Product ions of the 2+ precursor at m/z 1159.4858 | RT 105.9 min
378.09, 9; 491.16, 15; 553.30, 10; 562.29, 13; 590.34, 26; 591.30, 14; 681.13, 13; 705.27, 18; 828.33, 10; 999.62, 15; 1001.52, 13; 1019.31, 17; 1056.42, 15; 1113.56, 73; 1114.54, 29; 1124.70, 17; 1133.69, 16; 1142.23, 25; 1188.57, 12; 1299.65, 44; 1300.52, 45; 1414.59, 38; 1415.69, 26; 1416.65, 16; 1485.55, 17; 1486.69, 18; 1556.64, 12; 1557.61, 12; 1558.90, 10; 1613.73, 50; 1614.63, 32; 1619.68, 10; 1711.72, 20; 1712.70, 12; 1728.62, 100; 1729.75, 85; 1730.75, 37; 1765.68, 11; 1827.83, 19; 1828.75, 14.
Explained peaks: 553.30 (y4), 681.13 (y5 +Q), 828.33 (y6 +F), 1056.42 (y8 +NN), 1113.56 (y9 +G), 1299.65 (y10 +W), 1414.59 (y11 +D), 1485.55 (y12 +A), 1556.64 (y13 +A), 1613.73 (y14 +G), 1728.62 (y15 +N(+0.98)), 1827.83 (y16 +V), 999.62 (y18++ +GL), 378.09 (b3 +C(+57.02)C(+57.02)G), 491.16 (b4 +L), 590.34 (b5 +V), 705.27 (b6 +N(+0.98)), 1019.31 (b10), 1765.68 (b16), 1711.72 (y15-NH3), 1001.52 (b10-H2O), 1188.57 (b11-NH3), 1619.68 (b15-H2O), 562.29 (a5), 1114.54 (y9 13C), 1415.69 (y11 13C), 1486.69 (y12 13C), 1557.61 (y13 13C), 1614.63 (y14 13C), 1712.70 (y15-NH3 13C), 1729.75 (y15 13C), 1828.75 (y16 13C)
Candidate: C(+57.02)C(+57.02)GLVN(+0.98)GAADWGNNFQENYK
Probability: 0.98
Next best: none close
Modified residues: carbamidomethylation on C1, carbamidomethylation on C2 and deamidation on N6
Error: +1.8 ppm
Explained intensity: 82%
Bond coverage: 14 of 19
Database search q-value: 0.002
Protein: Tetraspanin (TSPAN8, A0A8C0S7T2)
Organism: Canis lupus

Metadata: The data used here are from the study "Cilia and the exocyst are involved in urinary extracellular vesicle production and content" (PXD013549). Taxon: Canis lupus familiaris. The study asks how the exocyst subunit Exoc5, needed for ciliogenesis, affects the number and protein content of extracellular vesicles released by kidney tubule (MDCK) cells. Vesicles from control, Exoc5 knockdown and EXOC5 overexpressing MDCK cells, each in triplicate, were analysed by shotgun proteomics. Sample details: strain: MDCK; material: extracellular vesicles from conditioned medium; medium: MEM with 5% exosome-depleted FBS; extract: ultracentrifugation pellet, tryptic digest. Cleavage enzyme: trypsin. Tandem mass spectra were obtained on LTQ Orbitrap Elite. Fragments were measured at unit resolution, so match them within 0.5 m/z.